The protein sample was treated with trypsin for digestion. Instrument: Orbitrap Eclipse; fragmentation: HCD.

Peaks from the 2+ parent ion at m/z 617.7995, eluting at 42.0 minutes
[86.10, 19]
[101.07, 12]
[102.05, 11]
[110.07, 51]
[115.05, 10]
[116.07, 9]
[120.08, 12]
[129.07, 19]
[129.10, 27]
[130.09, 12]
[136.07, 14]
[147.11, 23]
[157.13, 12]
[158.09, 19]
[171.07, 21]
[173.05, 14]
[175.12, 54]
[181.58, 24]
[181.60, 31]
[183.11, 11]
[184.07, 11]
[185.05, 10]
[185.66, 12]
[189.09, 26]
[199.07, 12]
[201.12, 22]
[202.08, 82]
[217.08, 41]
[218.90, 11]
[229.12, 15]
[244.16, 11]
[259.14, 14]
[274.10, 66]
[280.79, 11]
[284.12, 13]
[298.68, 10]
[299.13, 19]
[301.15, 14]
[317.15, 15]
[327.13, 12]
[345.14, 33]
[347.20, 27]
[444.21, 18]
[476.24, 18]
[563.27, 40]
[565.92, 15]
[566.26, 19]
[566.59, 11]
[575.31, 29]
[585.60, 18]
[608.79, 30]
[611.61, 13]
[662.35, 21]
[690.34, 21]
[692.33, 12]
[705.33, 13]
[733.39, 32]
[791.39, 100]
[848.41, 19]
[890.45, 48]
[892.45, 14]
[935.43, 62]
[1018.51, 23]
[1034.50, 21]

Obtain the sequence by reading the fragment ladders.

The 2+ precursor at m/z 617.7995 corresponds to a neutral mass of 1233.584 Da.

The y series is read from the C-terminus and starts from water plus a proton (19.018):
y1 175.12: +156.10 = R
y3 347.20: +172.08 = tentatively A + T, order unknown
y4 476.24: +129.04 = E
y5 575.31: +99.07 = V
y6 690.34: +115.03 = D
y7 791.39: +101.05 = T
y8 890.45: +99.06 = V
y? 1018.51: +128.06 = tentatively Q, or A + G, order unknown
Mass difference, last y ion to MH+: 216.08 = tentatively C + L/I, or D + T, or E + S, order unknown

b series, N-terminal end first, starting from the mass of a proton (1.007):
b2 217.08: +216.07 = tentatively D + T, or E + S, order unknown
b3 274.10: +57.02 = G
b4 345.14: +71.04 = A
b5 444.21: +99.07 = V

Reading, N- to C-terminus: [216.07]GAVTDVE[172.08]R (unresolved stretches are given as masses).

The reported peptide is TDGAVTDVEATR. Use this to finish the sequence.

TD accounts for the 216.07 gap (calc. 216.075).
AT accounts for the 172.08 gap (calc. 172.085).
The peptide's calculated mass is 1233.584 Da.

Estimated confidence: very high
Peak labels: 102.05: imm(E), 158.09: y1-NH3, 175.12: y1, 189.09: a2, 199.07: b2-H2O, 217.08: b2, 259.14: y2-NH3, 274.10: b3, 317.15: a4, 327.13: b4-H2O, 345.14: b4, 347.20: y3, 444.21: b5, 476.24: y4, 575.31: y5, 608.79: precursor-H2O++, 690.34: y6, 791.39: y7, 890.45: y8, 1018.51: y10